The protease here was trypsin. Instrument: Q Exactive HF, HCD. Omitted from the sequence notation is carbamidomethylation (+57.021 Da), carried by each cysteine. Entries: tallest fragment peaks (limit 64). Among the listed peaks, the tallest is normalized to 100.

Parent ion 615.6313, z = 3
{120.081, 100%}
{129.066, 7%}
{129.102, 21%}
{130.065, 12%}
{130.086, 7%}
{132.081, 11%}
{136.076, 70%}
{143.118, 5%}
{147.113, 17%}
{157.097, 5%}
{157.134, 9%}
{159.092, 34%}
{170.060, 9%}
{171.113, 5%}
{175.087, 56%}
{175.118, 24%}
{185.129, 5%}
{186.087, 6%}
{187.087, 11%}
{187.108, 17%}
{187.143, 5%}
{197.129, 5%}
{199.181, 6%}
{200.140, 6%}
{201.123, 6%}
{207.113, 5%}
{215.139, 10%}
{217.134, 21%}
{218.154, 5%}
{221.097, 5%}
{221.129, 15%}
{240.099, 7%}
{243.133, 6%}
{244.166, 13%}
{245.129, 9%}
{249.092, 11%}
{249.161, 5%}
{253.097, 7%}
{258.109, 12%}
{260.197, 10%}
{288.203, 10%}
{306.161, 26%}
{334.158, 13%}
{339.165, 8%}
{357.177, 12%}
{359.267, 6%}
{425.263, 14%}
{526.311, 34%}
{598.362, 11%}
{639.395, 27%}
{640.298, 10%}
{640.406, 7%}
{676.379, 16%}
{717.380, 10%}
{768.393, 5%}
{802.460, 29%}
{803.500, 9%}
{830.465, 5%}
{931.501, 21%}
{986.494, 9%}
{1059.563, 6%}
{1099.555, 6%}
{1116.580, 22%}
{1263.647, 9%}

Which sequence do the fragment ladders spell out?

The neutral mass is 1843.872 Da for the 3+ precursor at m/z 615.6313.

For the y series, read from the C-terminus and start from water plus a proton (19.018):
y1 175.118: +156.100 = R
y2 288.203: +113.085 = L/I
y3 425.263: +137.060 = H
y4 526.311: +101.048 = T
y5 639.395: +113.084 = L/I
y6 802.460: +163.065 = Y
y7 931.501: +129.041 = E
y8 1059.563: +128.062 = Q
y9 1116.580: +57.017 = G
y10 1263.647: +147.067 = F
Between the last y ion and the whole peptide (MH+): 581.23 = a stretch of undetermined residues

Partial sequence: [581.23]FGQEYLTHLR. L is written for L/I.

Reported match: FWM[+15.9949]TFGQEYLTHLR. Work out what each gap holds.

581.23 = FWM[+15.9949]T (calculated 581.231)
Calculated mass 1843.872 Da; observed 1843.872 Da.

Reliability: 99%
Peak annotations: 120.081 = F immonium, 136.076 = Y immonium, 159.092 = W immonium, 175.118 = y1, 186.087 = int. GQ, 187.143 = int. LT-CO, 197.129 = int. LT-H2O, 215.139 = int. LT, 221.097 = int. M[+15.9949]T-CO, 240.099 = int. QE-H2O, 249.092 = int. M[+15.9949]T, 258.109 = int. QE, 288.203 = y2, 306.161 = a2, 334.158 = b2, 425.263 = y3, 526.311 = y4, 639.395 = y5, 802.460 = y6, 931.501 = y7, 1059.563 = y8, 1099.555 = y9-NH3, 1116.580 = y9, 1263.647 = y10